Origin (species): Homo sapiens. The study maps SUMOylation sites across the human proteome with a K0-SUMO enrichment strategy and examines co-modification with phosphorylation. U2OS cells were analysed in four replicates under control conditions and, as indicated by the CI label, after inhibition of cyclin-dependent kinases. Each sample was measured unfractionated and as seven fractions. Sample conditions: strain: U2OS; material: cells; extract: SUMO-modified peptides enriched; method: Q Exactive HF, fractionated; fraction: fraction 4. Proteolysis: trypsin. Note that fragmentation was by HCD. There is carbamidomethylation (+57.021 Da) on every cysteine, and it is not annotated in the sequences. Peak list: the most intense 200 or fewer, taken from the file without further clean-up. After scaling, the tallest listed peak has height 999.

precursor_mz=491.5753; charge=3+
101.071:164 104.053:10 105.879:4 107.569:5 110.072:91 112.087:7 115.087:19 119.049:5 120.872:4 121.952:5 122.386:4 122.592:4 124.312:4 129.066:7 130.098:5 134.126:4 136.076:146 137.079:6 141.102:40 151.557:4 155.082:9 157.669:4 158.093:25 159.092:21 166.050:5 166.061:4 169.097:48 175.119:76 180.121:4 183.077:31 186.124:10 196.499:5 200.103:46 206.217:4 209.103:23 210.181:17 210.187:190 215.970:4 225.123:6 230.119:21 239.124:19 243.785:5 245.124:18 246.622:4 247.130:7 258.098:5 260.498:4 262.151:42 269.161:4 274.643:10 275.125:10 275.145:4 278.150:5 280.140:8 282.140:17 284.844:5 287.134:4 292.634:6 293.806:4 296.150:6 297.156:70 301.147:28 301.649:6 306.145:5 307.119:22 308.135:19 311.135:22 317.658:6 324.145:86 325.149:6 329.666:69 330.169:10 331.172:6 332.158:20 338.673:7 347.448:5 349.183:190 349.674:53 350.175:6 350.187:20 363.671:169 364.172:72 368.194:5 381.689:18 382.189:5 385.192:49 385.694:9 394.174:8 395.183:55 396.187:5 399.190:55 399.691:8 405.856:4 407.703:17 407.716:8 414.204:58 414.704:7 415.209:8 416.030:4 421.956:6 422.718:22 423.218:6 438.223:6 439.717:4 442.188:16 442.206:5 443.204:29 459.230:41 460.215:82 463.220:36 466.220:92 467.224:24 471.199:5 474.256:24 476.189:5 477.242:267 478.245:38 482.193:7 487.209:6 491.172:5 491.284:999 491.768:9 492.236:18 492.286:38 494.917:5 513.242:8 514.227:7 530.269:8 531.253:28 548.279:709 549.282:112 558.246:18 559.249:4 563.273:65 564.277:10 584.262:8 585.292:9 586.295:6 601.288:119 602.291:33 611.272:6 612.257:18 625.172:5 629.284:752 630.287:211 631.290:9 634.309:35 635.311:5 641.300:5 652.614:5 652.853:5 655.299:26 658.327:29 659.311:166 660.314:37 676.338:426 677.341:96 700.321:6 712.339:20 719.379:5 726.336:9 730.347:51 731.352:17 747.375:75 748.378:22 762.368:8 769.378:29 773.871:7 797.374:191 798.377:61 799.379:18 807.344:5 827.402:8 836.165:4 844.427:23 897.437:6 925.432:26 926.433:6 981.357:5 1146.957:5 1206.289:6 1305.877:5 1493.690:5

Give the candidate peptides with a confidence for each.
WHAAYPAQAQSSR (secure)

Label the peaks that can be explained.
y1 = 175.119, y2 = 262.151, y3 = 349.183, y4 = 477.242, y4++ = 239.124, y5 = 548.279, y5++ = 274.643, y6 = 676.338, y6++ = 338.673, y7 = 747.375, y8 = 844.427, y8++ = 422.718, b2 = 324.145, b3 = 395.183, b4 = 466.220, b5 = 629.284, b6 = 726.336, b6++ = 363.671, b7 = 797.374, b7++ = 399.190, b8 = 925.432, b8++ = 463.220, y1-NH3 = 158.093, y2-NH3 = 245.124, y3-H2O = 331.172, y3-NH3 = 332.158, y4-H2O = 459.230, y4-NH3 = 460.215, y4-H2O++ = 230.119, y5-H2O = 530.269, y5-NH3 = 531.253, y6-H2O = 658.327, y6-NH3 = 659.311, y6-H2O++ = 329.666, y7-NH3 = 730.347, y8-NH3 = 827.402, y8-NH3++ = 414.204, b5-H2O = 611.272, a2 = 296.150, a4 = 438.223, a5 = 601.288, a7 = 769.378, a8 = 897.437, internal PA-CO = 141.102, internal PA = 169.097, internal AQ = 200.103, internal HA = 209.103, internal HAA = 280.140, internal AQS = 287.134, internal PAQ = 297.156, internal AAY = 306.145, internal PAQA = 368.194, internal HAAY = 443.204, imm. Q = 101.071, imm. H = 110.072, imm. R-NH3 = 112.087, imm. Y = 136.076, imm. W = 159.092, imm. Y isotope = 137.079, y5++ isotope = 275.145, b2 isotope = 325.149, y6-H2O++ isotope = 330.169, y3 isotope = 350.187, b6++ isotope = 364.172, b3 isotope = 396.187, b7++ isotope = 399.691, y8-NH3++ isotope = 414.704, y8++ isotope = 423.218, b4 isotope = 467.224, y4 isotope = 478.245, y5 isotope = 549.282, a5 isotope = 602.291, b5 isotope = 630.287, b5 2nd isotope = 631.290, y6-NH3 isotope = 660.314, y6 isotope = 677.341, y7-NH3 isotope = 731.352, y7 isotope = 748.378, b7 isotope = 798.377, b7 2nd isotope = 799.379, b8 isotope = 926.433

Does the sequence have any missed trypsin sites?
No, none.